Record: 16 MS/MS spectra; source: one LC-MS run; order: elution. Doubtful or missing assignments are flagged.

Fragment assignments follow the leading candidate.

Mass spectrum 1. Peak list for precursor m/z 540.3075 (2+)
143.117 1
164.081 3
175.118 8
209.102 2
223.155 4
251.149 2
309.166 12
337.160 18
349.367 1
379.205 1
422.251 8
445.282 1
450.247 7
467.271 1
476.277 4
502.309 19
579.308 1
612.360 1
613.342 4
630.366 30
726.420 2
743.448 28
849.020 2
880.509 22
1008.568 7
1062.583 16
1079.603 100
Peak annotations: 1079.603 p; 630.366 y6; 743.448 y7; 880.509 y8; 502.309 y5; 337.160 b4; 309.166 a4; 175.118 y1; 422.251 a5; 450.247 b5; 1008.568 y10; 613.342 y6-NH3; 223.155 internal HL-CO; 476.277 y9++; 726.420 y7-NH3; 209.102 internal AH; 251.149 internal HL; 379.205 internal HLQ; 445.282 y4
Candidate: AGAHLQGGAK(me)R (confidence 0.85); something unlisted (confidence 0.15)
Modified residues: methylation on K10; Formula: C45H78N18O13; Source protein: Glyceraldehyde-3-phosphate dehydrogenase (GAPDH, P04406); Protein's organism: Homo sapiens

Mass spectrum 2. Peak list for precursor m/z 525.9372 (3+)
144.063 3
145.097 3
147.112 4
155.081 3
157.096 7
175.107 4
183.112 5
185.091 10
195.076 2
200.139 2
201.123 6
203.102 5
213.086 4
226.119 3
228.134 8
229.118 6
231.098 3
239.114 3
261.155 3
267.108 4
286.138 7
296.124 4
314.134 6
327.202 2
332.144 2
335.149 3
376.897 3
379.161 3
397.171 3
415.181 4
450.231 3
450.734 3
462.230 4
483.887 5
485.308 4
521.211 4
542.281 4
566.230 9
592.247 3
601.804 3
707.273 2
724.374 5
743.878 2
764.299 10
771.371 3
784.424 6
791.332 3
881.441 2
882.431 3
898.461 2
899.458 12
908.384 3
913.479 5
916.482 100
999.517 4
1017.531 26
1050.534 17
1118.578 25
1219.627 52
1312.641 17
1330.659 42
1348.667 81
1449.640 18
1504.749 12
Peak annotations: 916.482 y8; 1348.667 y12; 1219.627 y11; 1330.659 y12-H2O; 1017.531 y9; 1118.578 y10; 899.458 y8-NH3; 1504.749 y14; 185.091 internal PS; 228.134 b3; 157.096 internal GV; 286.138 internal GVE; 201.123 internal VE-CO; 314.134 internal ETT-H2O; 229.118 internal VE; 203.102 internal TT; 724.374 y13++; 147.112 y1; 462.230 y4; 175.107 internal TT-CO; 213.086 internal ET-H2O; 999.517 y9-H2O; 261.155 y2; 601.804 y11-NH3++; 450.734 y8-NH3++ iso1; 450.231 y8-NH3++; 231.098 internal ET; 332.144 internal ETT; 200.139 a3; 327.202 internal PSK(me); 743.878 y14-H2O++
Candidate: AGVETTTPSK(me)QSNNK (confidence 0.85); something unlisted (confidence 0.15)
Modified residues: methylation on K10; Formula: C64H110N20O26

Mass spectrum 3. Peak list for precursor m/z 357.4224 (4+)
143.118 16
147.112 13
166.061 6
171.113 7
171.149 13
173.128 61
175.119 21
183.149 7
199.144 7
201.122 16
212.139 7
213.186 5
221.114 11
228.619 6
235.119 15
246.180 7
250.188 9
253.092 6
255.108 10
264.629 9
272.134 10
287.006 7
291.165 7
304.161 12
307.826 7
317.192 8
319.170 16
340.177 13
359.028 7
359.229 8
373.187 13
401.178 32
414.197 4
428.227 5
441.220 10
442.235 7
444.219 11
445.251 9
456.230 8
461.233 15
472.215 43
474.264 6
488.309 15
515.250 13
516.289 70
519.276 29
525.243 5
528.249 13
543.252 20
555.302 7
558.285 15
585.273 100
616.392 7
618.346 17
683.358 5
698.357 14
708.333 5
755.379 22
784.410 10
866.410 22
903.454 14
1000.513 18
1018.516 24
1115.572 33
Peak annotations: nothing assigned
Candidate: no peptide assigned

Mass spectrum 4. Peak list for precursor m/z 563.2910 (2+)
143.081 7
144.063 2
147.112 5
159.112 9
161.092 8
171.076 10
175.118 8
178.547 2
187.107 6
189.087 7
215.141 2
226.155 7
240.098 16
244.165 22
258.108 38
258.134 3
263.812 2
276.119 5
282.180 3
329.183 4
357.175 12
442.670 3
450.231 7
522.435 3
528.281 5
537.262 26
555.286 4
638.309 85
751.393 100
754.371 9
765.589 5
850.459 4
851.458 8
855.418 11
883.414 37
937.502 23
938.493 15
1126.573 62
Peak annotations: 751.393 y7; 638.309 y6; 258.108 b3-H2O; 537.262 y5; 937.502 y9; 357.175 b4-H2O; 171.076 b2-H2O; 159.112 internal SV-CO; 175.118 y1; 161.092 a2; 450.231 y4; 189.087 b2; 187.107 internal SV; 276.119 b3; 850.459 y8; 215.141 internal IT
Candidate: STSVITSSSTR (confidence 0.99)
Modified residues: none; Formula: C44H80N14O20; Source protein: Nidogen-1 (NID1, P14543); Protein's organism: Homo sapiens

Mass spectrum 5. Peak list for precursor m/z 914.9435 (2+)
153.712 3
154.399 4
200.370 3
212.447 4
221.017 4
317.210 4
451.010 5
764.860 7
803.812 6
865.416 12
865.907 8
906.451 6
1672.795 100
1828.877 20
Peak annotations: nothing assigned
Candidate: unassigned

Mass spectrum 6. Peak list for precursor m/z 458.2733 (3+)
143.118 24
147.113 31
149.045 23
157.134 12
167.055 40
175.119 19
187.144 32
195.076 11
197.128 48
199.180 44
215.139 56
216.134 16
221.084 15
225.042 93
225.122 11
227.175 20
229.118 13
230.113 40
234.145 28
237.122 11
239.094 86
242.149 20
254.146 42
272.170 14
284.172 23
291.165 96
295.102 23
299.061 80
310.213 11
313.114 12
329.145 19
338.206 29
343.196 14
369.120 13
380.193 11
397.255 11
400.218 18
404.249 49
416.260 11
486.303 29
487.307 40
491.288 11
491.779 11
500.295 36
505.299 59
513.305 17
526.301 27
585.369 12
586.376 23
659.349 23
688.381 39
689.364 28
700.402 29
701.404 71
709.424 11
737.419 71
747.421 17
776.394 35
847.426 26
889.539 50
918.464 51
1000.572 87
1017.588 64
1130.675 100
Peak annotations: 1130.675 y10; 291.165 y3; 1000.572 y9-NH3; 737.419 b6-H2O; 1017.588 y9; 505.299 y5; 215.139 a2; 889.539 y8; 404.249 y4; 500.295 y9-H2O++; 147.113 y1; 338.206 b3-H2O; 234.145 y2; 400.218 internal QK(me)E; 513.305 internal IQK(me)E; 747.421 y7; 216.134 y2-H2O; 225.122 b2-H2O
Candidate: ELIQK(me)ELTIGSK (confidence 0.90)
Modified residues: methylation on K5; Formula: C61H109N15O20; Source protein: Protein S100-A6 (S100A6, P06703); Protein's organism: Homo sapiens

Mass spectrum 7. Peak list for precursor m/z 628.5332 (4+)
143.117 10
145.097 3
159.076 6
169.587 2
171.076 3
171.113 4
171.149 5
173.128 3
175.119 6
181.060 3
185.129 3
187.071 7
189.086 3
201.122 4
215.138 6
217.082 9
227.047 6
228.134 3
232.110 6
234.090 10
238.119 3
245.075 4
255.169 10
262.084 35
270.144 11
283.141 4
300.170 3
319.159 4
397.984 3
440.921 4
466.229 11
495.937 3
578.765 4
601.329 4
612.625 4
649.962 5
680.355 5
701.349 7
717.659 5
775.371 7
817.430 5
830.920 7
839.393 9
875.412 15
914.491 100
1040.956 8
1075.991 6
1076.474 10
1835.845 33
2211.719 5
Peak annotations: 262.084 b2; 1835.845 y16; 466.229 y4; 234.090 a2; 839.393 y14++; 1075.991 y19++; 717.659 y19+++; 680.355 y6; 817.430 y7; 612.625 y16+++; 319.159 y3
Candidate: TC(cam)VADESAENC(cam)DK(me)SLHTLFGDK (confidence 0.25); TC(cam)VADESAE(me)NC(cam)DKSLHTLFGDK (confidence 0.05); something unlisted (confidence 0.70)

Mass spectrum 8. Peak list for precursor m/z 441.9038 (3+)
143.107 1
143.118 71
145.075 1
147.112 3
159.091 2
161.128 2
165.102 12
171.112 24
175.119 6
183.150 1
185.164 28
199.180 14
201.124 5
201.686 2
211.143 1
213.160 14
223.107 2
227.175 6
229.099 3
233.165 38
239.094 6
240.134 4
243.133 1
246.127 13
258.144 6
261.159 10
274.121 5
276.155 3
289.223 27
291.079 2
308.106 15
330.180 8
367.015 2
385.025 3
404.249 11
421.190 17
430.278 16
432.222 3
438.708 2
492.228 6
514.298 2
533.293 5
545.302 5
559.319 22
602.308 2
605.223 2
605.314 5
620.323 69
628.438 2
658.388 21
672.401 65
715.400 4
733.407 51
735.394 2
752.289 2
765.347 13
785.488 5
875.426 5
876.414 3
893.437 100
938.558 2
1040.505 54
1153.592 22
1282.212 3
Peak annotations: 893.437 y7; 143.118 a2; 620.323 y5; 1040.505 y8; 733.407 y6; 233.165 internal LF-CO; 185.164 internal VL-CO; 289.223 y2; 171.112 b2; 1153.592 y9; 421.190 internal LFC(cam); 308.106 internal FC(cam); 213.160 internal VL; 246.127 internal C(cam)L-CO; 404.249 y3; 261.159 internal LF; 258.144 y4-H2O++; 274.121 internal C(cam)L; 201.124 internal LS; 533.293 y4; 875.426 y7-H2O; 715.400 y6-H2O; 147.112 y1; 876.414 y7-NH3; 438.708 y7-NH3++; 602.308 y5-H2O
Candidate: AVLFC(cam)LSEDK(me)K (confidence 0.50); AVLFC(cam)LSEDKK(me) (confidence 0.40)
Source protein: Cofilin-1 (CFL1, P23528); Protein's organism: Homo sapiens

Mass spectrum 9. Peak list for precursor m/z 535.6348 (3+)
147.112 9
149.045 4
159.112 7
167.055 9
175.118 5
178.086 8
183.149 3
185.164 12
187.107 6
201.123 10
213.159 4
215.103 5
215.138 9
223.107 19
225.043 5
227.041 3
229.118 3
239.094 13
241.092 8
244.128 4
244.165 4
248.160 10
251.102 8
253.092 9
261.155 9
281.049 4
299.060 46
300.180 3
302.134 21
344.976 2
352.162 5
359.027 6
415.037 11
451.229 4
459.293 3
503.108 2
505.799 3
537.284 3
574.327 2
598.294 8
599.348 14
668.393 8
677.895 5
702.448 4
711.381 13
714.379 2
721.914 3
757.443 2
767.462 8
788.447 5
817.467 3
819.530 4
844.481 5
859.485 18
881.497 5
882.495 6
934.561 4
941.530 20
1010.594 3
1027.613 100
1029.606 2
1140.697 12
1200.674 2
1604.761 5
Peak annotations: 1027.613 y9; 302.134 internal SVD; 223.107 a2; 1140.697 y10; 261.155 y2; 147.112 y1; 668.393 internal PLDK(me)TV; 251.102 b2; 677.895 y12++; 244.128 y2-NH3; 702.448 y6; 459.293 y4; 1010.594 y9-NH3; 505.799 y9-NH3++
Candidate: YSVDIPLDK(me)TVVNK (confidence 0.85); something unlisted (confidence 0.15)
Modified residues: methylation on K9; Formula: C73H121N17O23; Source protein: Large ribosomal subunit protein eL27 (RPL27, P61353); Protein's organism: Homo sapiens

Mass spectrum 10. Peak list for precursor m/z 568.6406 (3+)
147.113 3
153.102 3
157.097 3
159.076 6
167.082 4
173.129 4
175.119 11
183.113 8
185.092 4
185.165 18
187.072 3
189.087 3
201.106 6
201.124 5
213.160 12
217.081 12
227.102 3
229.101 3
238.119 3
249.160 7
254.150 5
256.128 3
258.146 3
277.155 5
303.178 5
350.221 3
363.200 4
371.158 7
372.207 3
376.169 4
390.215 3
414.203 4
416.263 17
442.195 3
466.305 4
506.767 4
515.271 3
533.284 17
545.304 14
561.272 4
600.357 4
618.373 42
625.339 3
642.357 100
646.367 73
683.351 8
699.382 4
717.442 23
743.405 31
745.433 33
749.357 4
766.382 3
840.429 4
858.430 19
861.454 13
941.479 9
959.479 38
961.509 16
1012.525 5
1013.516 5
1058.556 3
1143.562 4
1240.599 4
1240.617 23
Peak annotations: 642.357 y5; 646.367 b6; 618.373 a6; 959.479 y8; 745.433 b7; 743.405 y6; 717.442 a7; 858.430 y7; 185.165 internal IV-CO; 416.263 y3; 533.284 b5; 961.509 b9; 545.304 y4; 213.160 internal IV; 217.081 internal TD; 175.119 y1; 183.113 internal SI-H2O; 303.178 y2; 201.124 internal SI; 363.200 y6-H2O++; 840.429 y7-H2O; 173.129 internal SI-CO; 227.102 internal PE; 189.087 internal TD-CO; 1058.556 y9; 372.207 y6++; 515.271 b5-H2O
Candidate: GR(me2)GFSIVTDTPELQR (confidence 0.85); something unlisted (confidence 0.15)
Modified residues: dimethylation on R2; Formula: C74H122N22O24; Source protein: Isoform 2 of Nebulette (NEBL, O76041-2); Protein's organism: Homo sapiens

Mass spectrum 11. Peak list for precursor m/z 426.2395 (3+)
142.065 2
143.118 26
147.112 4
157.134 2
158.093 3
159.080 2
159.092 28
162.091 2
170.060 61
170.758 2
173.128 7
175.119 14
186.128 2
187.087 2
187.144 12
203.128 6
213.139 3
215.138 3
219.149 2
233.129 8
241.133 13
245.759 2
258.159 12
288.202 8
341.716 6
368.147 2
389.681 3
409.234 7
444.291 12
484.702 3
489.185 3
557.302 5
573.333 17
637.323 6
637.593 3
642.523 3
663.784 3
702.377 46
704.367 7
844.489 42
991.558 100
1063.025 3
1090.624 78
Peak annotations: 991.558 y8; 1090.624 y9; 702.377 y6; 844.489 y7; 159.092 Imm-W; 573.333 y5; 175.119 y1; 444.291 y4; 258.159 a2; 288.202 y2; 704.367 b5; 158.093 y1-NH3
Candidate: WVFK(me)EEGVLR (confidence 0.90)
Modified residues: methylation on K4; Formula: C61H93N15O15; Source protein: Dolichyl-diphosphooligosaccharide--protein glycosyltransferase 48 kDa subunit (DDOST, P39656); Protein's organism: Homo sapiens

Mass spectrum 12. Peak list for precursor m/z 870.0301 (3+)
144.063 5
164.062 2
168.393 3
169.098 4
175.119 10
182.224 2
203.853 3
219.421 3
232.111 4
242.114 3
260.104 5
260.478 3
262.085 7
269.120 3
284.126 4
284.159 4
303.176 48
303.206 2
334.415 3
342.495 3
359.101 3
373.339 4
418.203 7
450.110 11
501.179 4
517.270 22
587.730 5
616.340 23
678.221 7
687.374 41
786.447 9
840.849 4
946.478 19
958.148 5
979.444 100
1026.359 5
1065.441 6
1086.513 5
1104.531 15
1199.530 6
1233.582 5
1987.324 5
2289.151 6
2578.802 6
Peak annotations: 303.176 y2; 687.374 y6; 616.340 y5; 517.270 y4; 946.478 y8; 1104.531 y10; 450.110 b3; 175.119 y1; 786.447 y7; 262.085 a2; 418.203 y3; 678.221 b5; 1026.359 b8; 1233.582 y11; 260.104 internal C(cam)V; 232.111 internal C(cam)V-CO
Candidate: C(cam)EC(cam)VEGYQFSDEGTC(cam)VAVVDQR (confidence 0.99)
Modified residues: carbamidomethylation on C1, carbamidomethylation on C3 and carbamidomethylation on C15; Formula: C106H162N30O41S3; Source protein: Nidogen-1 (NID1, P14543); Protein's organism: Homo sapiens

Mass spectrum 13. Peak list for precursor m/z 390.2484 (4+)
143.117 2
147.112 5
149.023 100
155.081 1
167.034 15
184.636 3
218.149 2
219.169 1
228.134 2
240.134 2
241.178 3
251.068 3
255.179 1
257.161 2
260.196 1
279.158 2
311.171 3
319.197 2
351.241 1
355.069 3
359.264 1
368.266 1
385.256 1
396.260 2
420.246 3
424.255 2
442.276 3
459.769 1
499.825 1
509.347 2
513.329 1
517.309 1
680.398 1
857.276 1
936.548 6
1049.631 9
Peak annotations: 1049.631 y9; 936.548 y8; 147.112 y1; 420.246 y4; 218.149 y2; 319.197 y3; 509.347 b5; 396.260 b4; 368.266 a4; 459.769 y8-H2O++; 255.179 b5++; 513.329 b9++; 680.398 y6
Candidate: LKGPLLNK(me)FLTTAK (confidence 0.85); something unlisted (confidence 0.15)
Modified residues: methylation on K8; Formula: C74H128N18O18; Source protein: Complement C3 (C3, P01024); Protein's organism: Homo sapiens

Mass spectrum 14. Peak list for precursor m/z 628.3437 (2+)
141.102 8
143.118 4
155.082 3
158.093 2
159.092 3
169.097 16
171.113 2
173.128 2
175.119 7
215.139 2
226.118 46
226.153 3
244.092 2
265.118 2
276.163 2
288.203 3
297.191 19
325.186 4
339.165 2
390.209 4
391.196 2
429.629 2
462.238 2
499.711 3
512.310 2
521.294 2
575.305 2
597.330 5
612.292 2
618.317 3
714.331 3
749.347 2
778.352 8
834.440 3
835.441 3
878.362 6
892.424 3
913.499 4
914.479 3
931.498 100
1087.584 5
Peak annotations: 931.498 y8; 226.118 b3; 297.191 a4; 169.097 b2; 141.102 a2; 175.119 y1; 1087.584 y10; 325.186 b4; 835.441 y7 iso1; 834.440 y7; 159.092 Imm-W; 914.479 y8-NH3; 215.139 internal TI; 158.093 y1-NH3
Candidate: (+26)-AAGVPSATITWR (confidence 0.90)
Modified residues: an acetaldehyde adduct on the N-terminus; Source protein: Basement membrane-specific heparan sulfate proteoglycan core protein (HSPG2, P98160); Protein's organism: Homo sapiens

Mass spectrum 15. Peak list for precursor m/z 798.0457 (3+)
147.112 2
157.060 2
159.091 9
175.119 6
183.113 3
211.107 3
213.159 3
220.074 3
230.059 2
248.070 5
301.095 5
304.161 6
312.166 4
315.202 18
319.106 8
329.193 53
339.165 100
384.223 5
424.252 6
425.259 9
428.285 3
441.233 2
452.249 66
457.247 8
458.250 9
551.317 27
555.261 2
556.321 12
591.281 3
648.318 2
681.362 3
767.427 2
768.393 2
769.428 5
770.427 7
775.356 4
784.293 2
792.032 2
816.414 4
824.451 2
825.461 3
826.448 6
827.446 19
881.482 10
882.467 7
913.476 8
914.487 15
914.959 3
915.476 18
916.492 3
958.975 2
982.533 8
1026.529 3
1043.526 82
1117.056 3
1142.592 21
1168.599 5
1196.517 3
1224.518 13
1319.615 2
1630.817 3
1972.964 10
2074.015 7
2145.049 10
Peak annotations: 315.202 y3; 1224.518 b12; 2145.049 y22; 881.482 y10; 1972.964 y20; 159.091 Imm-W; 982.533 y11; 319.106 b3; 2074.015 y21; 301.095 b3-H2O; 248.070 b2; 1168.599 y12; 384.223 y8++; 220.074 a2; 914.959 y18++; 428.285 y4; 1630.817 y16; 1196.517 a12; 147.112 y1; 792.032 p-H2O+++; 824.451 y9; 230.059 b2-H2O
Candidate: C(cam)SATGSPTPTLEWTGGPGGQLPAK, carrying a sodium ion in place of a proton (+21.982 Da) at an undetermined site (confidence 0.90)
Source protein: Basement membrane-specific heparan sulfate proteoglycan core protein (HSPG2, P98160); Protein's organism: Homo sapiens

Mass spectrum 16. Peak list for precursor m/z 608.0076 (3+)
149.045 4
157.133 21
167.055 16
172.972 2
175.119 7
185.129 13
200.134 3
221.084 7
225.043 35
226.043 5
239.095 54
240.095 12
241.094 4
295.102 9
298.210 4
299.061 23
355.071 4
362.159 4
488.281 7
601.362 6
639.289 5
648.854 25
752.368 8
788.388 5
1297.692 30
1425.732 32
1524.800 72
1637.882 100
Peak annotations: 1637.882 y14; 1524.800 y13; 1425.732 y12; 157.133 a2; 185.129 b2; 488.281 y4; 175.119 y1; 601.362 y5; 298.210 b3
Candidate: ALLVEPVINSYLLAER plus a sodium ion in place of a proton (+21.982 Da), site not determined (confidence 0.40); something unlisted (confidence 0.60)

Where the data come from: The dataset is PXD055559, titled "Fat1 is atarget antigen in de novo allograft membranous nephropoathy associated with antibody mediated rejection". The sample was sourced from Homo sapiens. Recorded for this sample: material: kidney allograft glomeruli (laser-microdissected, FFPE). Protein cleavage by trypsin. Mass spectrometer used: Q Exactive.